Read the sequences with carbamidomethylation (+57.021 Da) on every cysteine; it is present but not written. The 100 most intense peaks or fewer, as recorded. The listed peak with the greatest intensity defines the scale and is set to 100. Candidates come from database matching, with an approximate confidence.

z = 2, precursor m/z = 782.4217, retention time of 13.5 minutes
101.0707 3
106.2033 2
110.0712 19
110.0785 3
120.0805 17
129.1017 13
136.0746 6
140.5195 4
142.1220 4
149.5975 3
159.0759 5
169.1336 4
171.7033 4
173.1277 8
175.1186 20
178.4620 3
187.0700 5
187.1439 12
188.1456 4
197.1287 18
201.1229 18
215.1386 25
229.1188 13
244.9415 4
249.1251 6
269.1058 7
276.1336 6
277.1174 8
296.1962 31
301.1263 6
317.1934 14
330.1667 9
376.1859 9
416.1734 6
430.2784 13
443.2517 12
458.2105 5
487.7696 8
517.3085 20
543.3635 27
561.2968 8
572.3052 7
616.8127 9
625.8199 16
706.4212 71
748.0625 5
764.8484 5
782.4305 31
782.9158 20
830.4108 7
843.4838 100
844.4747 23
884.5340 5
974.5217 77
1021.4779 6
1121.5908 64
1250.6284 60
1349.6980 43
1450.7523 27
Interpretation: LTVEFMHYIIAAR
Confidence: 99%
Alternative assignments: n/a
Molecular formula: C73H114N18O18S
Calculated monoisotopic mass: 1562.8279 Da
Precursor error: +0.6 ppm
Matched intensity: 81%
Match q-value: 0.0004
Order not shown by the fragments: none
Identified fragments:
y1	175.1186
y3	317.1934
y4	430.2784
y5	543.3635
y6	706.4212
y7	843.4838
y8	974.5217
y8++	487.7696
y9	1121.5908
y9++	561.2968
y10	1250.6284
y10++	625.8199
y11	1349.6980
y12	1450.7523
b2	215.1386
b4	443.2517
b8	1021.4779
y10-H2O++	616.8127
b2-H2O	197.1287
b3-H2O	296.1962
b5-H2O	572.3052
a2	187.1439
int. TV-CO	173.1277
int. TV	201.1229
int. VE	229.1188
int. EF-CO	249.1251
int. MH	269.1058
int. EF	277.1174
int. HY	301.1263
int. TVE	330.1667
int. VEF	376.1859
int. FMH	416.1734
immonium H	110.0712
immonium F	120.0805
immonium Y	136.0746
a2 isotope	188.1456

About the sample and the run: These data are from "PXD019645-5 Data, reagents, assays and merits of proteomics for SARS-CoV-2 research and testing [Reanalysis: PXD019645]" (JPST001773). Peptides were generated by digestion with trypsin. Recorded on Orbitrap Fusion Lumos.